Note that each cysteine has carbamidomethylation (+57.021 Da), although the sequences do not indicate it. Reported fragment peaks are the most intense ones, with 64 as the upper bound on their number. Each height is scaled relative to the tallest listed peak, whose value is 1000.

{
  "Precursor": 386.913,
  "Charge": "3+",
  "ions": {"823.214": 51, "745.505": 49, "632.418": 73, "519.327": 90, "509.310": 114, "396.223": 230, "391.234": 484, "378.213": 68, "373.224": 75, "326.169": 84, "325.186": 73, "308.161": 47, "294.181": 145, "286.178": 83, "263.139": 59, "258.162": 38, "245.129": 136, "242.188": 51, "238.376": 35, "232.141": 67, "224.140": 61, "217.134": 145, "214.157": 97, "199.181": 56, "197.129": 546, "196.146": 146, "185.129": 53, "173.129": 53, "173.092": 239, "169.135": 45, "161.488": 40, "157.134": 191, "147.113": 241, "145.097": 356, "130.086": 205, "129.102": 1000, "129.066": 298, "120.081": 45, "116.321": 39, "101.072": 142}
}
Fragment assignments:
m/z 147.11: y1
m/z 294.18: y2
m/z 391.23: y3
m/z 519.33: y4
m/z 632.42: y5
m/z 745.51: y6
m/z 129.10: y1-H2O
m/z 130.09: y1-NH3
m/z 373.22: y3-H2O
m/z 224.14: b2-H2O
m/z 325.19: b3-H2O
m/z 326.17: b3-NH3
m/z 396.22: b4-H2O
m/z 509.31: b5-H2O
m/z 101.07: a1
m/z 214.16: a2
m/z 286.18: int. ITA
m/z 120.08: Imm-F
Call: QITAIIKPFK, 0.99
Elemental formula: C56H95N13O13
Monoisotopic mass: 1157.7172 Da
Share of listed intensity explained: 54%
Bond coverage: 6 of 9
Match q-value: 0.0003
From protein: Nitrogen regulatory protein PII (glnK, Q0KDM3)
Location: 3-12
Taxon: Cupriavidus necator
Observed mass: 1157.717 Da
Residues whose order the peaks leave open: Q1-A4

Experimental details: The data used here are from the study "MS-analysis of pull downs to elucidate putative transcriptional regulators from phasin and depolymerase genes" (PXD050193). Sample: Cupriavidus necator H16. Sample conditions: strain: Re2058/pCB113 (derived from H16); material: promoter pull-down eluate from crude protein extract; medium: mineral salts medium with canola oil and urea; treatment: promoter DNA pull-down. The sample was digested using trypsin. MS used: Q Exactive HF. Charge deconvolution was applied to those fragments whose charge was readable.